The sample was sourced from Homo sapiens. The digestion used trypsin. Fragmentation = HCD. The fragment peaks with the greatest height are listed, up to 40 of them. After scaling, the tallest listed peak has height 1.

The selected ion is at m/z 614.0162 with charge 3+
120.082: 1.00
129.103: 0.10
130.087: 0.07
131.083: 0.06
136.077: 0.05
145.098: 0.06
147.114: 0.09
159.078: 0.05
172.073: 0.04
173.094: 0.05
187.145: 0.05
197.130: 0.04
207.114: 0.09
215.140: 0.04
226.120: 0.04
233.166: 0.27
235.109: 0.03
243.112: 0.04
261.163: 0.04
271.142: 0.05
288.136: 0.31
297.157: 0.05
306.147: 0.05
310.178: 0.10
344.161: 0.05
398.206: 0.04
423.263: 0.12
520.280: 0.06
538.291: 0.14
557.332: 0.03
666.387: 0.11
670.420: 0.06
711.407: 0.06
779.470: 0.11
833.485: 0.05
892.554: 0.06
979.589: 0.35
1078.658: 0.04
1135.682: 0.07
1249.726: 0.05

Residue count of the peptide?
It has 17 residues.

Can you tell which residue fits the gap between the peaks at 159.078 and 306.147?
The observed gap, 147.069, agrees with the residue mass of phenylalanine (F), 147.068.

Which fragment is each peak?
[(147.11, "y1"), (310.18, "y2"), (423.26, "y3"), (538.29, "y4"), (666.39, "y5"), (779.47, "y6"), (892.55, "y7"), (979.59, "y8"), (1078.66, "y9"), (1135.68, "y10"), (1249.73, "y11"), (711.41, "y13(2+)"), (159.08, "b2"), (306.15, "b3"), (520.28, "b5"), (129.10, "y1-H2O"), (130.09, "y1-NH3"), (288.14, "b3-H2O"), (131.08, "a2"), (145.10, "internal-TA-CO"), (172.07, "internal-NG"), (173.09, "internal-TA"), (187.15, "internal-IT-CO"), (197.13, "internal-IT-H2O"), (207.11, "internal-SF-CO"), (215.14, "internal-IT"), (233.17, "internal-FI-CO"), (235.11, "internal-SF"), (243.11, "internal-ANG"), (261.16, "internal-FI"), (271.14, "internal-NGV"), (344.16, "internal-TANG"), (120.08, "immonium F"), (136.08, "immonium Y")]

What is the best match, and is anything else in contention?
ASFITANGVSLLKDLYK
ID confidence: 99%

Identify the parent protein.
Protein unc-45 homolog A (UNC45A, Q9H3U1), residues 471 to 487.

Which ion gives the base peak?
For m/z 120.082, the assignment is immonium F: the immonium ion of phenylalanine.

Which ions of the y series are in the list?
y1, y2, y3, y4, y5, y6, y7, y8, y9, y10, y11 and y13.